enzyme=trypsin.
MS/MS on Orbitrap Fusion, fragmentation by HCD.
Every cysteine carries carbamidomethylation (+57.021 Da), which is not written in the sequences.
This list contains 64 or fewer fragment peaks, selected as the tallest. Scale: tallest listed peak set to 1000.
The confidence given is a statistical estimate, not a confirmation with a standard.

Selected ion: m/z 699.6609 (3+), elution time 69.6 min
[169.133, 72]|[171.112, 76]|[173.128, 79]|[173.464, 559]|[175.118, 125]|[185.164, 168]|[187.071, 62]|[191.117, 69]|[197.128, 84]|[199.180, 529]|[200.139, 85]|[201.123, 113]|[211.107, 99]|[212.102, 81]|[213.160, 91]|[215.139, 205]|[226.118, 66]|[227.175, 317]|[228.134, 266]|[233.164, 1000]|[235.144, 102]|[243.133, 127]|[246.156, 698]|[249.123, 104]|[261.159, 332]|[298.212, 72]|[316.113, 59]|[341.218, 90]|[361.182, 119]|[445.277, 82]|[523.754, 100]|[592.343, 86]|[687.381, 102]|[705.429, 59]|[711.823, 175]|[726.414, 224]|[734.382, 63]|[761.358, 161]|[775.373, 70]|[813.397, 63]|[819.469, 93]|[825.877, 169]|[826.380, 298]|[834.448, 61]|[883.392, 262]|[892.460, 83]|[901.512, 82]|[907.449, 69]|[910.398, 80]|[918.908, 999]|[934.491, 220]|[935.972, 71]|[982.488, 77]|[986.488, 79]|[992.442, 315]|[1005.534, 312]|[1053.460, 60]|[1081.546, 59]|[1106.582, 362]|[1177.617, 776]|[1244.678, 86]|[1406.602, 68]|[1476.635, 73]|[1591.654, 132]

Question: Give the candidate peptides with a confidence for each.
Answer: LFADEVNFDRDWLDDAR
How sure: 99%

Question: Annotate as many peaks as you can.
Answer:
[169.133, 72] ?|[171.112, 76] ?|[173.128, 79] ?|[173.464, 559] ?|[175.118, 125] y1|[185.164, 168] ?|[187.071, 62] ?|[191.117, 69] ?|[197.128, 84] ?|[199.180, 529] ?|[200.139, 85] ?|[201.123, 113] ?|[211.107, 99] ?|[212.102, 81] ?|[213.160, 91] ?|[215.139, 205] ?|[226.118, 66] ?|[227.175, 317] ?|[228.134, 266] ?|[233.164, 1000] a2|[235.144, 102] ?|[243.133, 127] ?|[246.156, 698] y2|[249.123, 104] ?|[261.159, 332] b2|[298.212, 72] ?|[316.113, 59] internal ADE|[341.218, 90] ?|[361.182, 119] y3|[445.277, 82] ?|[523.754, 100] y8^2+|[592.343, 86] ?|[687.381, 102] ?|[705.429, 59] ?|[711.823, 175] y11^2+|[726.414, 224] ?|[734.382, 63] ?|[761.358, 161] y12^2+|[775.373, 70] y6|[813.397, 63] ?|[819.469, 93] ?|[825.877, 169] y13^2+|[826.380, 298] y13^2+ 13C|[834.448, 61] ?|[883.392, 262] y14^2+|[892.460, 83] ?|[901.512, 82] ?|[907.449, 69] ?|[910.398, 80] y15-17^2+|[918.908, 999] y15^2+|[934.491, 220] ?|[935.972, 71] ?|[982.488, 77] ?|[986.488, 79] ?|[992.442, 315] y16^2+|[1005.534, 312] ?|[1053.460, 60] ?|[1081.546, 59] ?|[1106.582, 362] ?|[1177.617, 776] ?|[1244.678, 86] ?|[1406.602, 68] ?|[1476.635, 73] ?|[1591.654, 132] ?

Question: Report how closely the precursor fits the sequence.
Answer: Calculation gives m/z 699.6606, hence an error of +0.4 ppm.

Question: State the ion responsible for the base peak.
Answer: m/z 233.164 is a2: the first 2 residues (LF), charge 1+, minus CO.

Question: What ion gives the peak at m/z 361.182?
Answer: Peak m/z 361.182 -> y3: the last 3 residues (DAR), charge 1+.

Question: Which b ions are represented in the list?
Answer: b2.